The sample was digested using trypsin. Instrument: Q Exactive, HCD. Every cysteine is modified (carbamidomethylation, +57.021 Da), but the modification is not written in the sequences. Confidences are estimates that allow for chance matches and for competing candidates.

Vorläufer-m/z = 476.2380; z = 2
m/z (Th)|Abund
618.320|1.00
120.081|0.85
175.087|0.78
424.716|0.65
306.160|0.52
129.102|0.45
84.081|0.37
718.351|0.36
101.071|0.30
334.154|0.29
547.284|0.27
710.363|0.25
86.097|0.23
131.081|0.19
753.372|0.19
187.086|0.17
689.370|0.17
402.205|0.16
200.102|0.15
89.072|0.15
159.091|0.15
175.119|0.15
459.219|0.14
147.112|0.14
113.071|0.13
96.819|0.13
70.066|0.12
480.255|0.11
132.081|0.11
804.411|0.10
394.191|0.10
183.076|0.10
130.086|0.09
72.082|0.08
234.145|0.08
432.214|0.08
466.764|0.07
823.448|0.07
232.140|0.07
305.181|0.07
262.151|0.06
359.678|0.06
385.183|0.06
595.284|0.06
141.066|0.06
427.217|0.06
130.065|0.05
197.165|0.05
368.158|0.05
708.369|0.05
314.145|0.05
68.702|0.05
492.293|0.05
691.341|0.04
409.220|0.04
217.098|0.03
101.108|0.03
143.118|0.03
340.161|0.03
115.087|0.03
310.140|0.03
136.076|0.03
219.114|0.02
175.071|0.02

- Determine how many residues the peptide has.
  9 amino acid residues.

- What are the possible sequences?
  FWAAGNASK
Confidence: 99%

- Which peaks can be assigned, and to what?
  147.112 [y1+], 234.145 [y2+], 305.181 [y3+], 547.284 [y6+], 618.320 [y7+], 334.154 [b2+], 129.102 [y1-H2O+], 130.086 [y1-NH3+], 459.219 [y5-NH3+], 394.191 [y8-NH3++], 306.160 [a2+], 200.102 [internal AAG], 314.145 [internal AAGN], 84.081 [imm K-NH3], 101.108 [imm K], 120.081 [imm F], 159.091 [imm W]

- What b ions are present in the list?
  b2.

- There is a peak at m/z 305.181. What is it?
  The peak at m/z 305.181 is assigned to y3+, which represents the last 3 residues (ASK), charge 1+.

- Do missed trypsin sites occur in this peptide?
  None were missed.

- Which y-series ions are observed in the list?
  y1, y2, y3, y6 and y7.